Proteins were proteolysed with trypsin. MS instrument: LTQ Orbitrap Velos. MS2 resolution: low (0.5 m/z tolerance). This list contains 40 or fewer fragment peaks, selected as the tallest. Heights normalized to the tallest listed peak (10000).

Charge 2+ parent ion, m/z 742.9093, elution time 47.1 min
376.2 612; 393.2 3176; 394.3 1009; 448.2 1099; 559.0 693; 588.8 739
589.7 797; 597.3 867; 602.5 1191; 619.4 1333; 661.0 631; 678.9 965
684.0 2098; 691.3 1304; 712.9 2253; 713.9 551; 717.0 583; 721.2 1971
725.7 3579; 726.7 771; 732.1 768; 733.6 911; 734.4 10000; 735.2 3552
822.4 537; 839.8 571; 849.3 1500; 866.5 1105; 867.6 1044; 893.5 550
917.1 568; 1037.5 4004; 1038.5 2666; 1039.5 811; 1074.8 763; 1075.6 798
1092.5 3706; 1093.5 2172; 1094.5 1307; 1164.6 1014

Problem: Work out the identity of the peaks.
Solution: y3 393.2, y5 619.4, y9 1037.5, y10²⁺ 597.3, y11²⁺ 678.9, b3 448.2, b7 866.5, b9 1092.5, y3-NH3 376.2, b9-NH3 1075.6, precursor-H2O²⁺ 734.4, y3 13C 394.3, y9 13C 1038.5, b9 13C 1093.5

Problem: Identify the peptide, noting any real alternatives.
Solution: KYRGFTIPEAFR (prob. 99%)

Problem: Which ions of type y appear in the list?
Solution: y3, y5, y9, y10 and y11.

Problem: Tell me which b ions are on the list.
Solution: b3, b7 and b9.